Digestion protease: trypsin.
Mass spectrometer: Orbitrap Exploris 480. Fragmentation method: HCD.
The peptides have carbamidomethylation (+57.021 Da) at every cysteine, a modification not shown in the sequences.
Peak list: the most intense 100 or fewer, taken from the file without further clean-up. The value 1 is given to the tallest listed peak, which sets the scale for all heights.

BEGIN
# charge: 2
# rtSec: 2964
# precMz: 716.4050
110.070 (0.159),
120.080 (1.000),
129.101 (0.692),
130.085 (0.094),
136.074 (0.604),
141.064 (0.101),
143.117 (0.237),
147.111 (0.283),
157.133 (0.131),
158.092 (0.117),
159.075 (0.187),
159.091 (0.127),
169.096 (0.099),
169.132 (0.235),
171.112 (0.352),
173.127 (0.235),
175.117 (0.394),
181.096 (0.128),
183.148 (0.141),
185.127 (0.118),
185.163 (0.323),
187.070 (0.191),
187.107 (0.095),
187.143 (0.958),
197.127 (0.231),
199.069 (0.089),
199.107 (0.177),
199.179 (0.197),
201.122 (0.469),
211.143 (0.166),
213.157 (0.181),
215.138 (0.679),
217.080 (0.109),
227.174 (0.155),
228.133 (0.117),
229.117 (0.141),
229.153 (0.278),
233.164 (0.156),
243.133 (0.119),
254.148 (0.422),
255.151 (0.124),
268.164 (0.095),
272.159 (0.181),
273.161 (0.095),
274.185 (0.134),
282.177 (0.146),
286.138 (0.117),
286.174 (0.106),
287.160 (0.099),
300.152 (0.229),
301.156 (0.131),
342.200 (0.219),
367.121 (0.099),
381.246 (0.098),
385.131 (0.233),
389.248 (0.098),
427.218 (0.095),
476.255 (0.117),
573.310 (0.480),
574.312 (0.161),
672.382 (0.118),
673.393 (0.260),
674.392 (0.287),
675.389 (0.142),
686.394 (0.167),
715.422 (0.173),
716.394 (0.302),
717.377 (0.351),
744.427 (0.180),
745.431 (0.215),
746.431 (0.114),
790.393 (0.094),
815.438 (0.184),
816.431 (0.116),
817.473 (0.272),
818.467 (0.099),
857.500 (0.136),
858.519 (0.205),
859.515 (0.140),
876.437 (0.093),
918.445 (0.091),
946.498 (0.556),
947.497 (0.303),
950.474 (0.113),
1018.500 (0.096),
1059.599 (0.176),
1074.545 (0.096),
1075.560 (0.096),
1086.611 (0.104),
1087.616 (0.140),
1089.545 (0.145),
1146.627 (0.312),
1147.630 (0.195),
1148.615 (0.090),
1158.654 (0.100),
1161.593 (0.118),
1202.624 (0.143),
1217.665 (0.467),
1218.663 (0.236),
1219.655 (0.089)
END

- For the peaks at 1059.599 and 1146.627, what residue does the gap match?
  Delta = 87.028; match: serine (S) (residue mass 87.032).

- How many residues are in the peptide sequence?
  13 residues long.

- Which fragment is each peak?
  175.117 is y1 +R | 389.248 is y3 +TI | 817.473 is y7 | 1059.599 is y9 +LE | 1146.627 is y10 +S | 1217.665 is y11 +A | 215.138 is b2 +TL | 286.174 is b3 +A | 158.092 is y1-NH3 | 197.127 is b2-H2O | 268.164 is b3-H2O | 187.143 is a2 | 1147.630 is y10 iso1 | 1218.663 is y11 iso1

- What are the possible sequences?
  TLASLESELVTIR
Assignment confidence: near certain
Probable second peptide in the scan: EGDTLPTLNYEKLDISKMELPPGFR, 4+, precursor 716.62. Ions: 187.070 is b2 | 476.255 is y4 | 573.310 is y5 | 686.394 is y6 | 815.438 is y7 | 1161.593 is y10